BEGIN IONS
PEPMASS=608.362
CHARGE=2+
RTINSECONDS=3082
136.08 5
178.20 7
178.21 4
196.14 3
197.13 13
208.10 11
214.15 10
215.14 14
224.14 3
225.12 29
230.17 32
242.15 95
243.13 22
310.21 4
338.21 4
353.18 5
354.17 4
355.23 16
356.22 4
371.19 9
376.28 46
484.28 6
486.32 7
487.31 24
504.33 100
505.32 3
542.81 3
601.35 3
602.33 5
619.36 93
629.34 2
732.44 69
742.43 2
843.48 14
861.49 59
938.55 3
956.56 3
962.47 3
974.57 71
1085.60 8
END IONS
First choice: LQLEIDQK[TMT6plex]
Certainty: 99%
Not ruled out: none in contention
Formula: C51[13C]4H95N12[15N]O17; Monoisotopic mass: 1214.7073 Da; Cleavages seen: 6 of 7; From protein: Nuclear migration protein nudC (Nudc, O35685); Observed mass: 1214.709 Da
Ions assigned: a2 214.15 | LE-CO internal 215.14 | b2-H2O 224.14 | b2-NH3 225.12 | tag ion 230.17 | b2 242.15 | LE internal 243.13 | b3-NH3 338.21 | QLE-H2O internal 353.18 | b3 355.23 | LEI internal 356.22 | QLE internal 371.19 | y1 376.28 | b4 484.28 | y2-H2O 486.32 | y2-NH3 487.31 | y2 504.33 | y7-H2O^2+ 542.81 | y3-H2O 601.35 | y3-NH3 602.33 | y3 619.36 | y4 732.44 | y5-H2O 843.48 | y5 861.49 | y6-H2O 956.56 | y6 974.57 | y7-NH3 1085.60

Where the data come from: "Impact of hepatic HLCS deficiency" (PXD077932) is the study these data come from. Source species: Mus musculus. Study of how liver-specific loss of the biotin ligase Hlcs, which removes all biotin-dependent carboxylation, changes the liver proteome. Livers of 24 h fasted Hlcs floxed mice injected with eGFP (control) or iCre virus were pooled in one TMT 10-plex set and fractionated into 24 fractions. Sample conditions: run type: fraction series; material: liver; genotype: Hlcs floxed; time: 24 h fasted; tmt mix: eGFP-injected control and iCre-injected Hlcs liver knockout; fraction: 19. The proteins underwent trypsin digestion. Instrument used: Orbitrap Fusion Lumos. Fragmentation used: HCD.